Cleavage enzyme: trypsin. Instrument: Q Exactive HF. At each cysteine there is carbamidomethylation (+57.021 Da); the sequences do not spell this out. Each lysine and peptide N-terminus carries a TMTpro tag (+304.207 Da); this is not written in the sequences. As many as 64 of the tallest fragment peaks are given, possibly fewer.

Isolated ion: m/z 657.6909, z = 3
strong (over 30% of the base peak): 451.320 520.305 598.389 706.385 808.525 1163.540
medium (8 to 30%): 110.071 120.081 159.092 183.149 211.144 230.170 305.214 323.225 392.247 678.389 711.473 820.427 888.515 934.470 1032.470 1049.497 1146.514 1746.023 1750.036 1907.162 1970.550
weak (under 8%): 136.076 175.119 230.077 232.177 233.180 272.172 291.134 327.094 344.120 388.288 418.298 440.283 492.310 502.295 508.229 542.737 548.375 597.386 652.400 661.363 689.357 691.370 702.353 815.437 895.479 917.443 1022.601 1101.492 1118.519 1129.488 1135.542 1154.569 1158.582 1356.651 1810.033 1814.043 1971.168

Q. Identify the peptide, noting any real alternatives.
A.
1. SQWNNDNPLFK - 99%

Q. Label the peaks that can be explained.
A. 120.081 (immonium F) | 159.092 (immonium W) | 183.149 (int(PL-CO)) | 211.144 (int(PL)) | 230.077 (int(ND)) | 305.214 (cleaved tag) | 344.120 (int(NND)) | 392.247 (b1) | 451.320 (y1) | 492.310 (a2) | 502.295 (b2-H2O) | 520.305 (b2) | 598.389 (y2) | 678.389 (a3) | 689.357 (b3-NH3) | 706.385 (b3) | 711.473 (y3) | 808.525 (y4) | 820.427 (b4) | 917.443 (b5-NH3) | 934.470 (b5) | 1032.470 (b6-NH3) | 1049.497 (b6) | 1135.542 (a7) | 1146.514 (b7-NH3) | 1163.540 (b7) | 1356.651 (b9-NH3)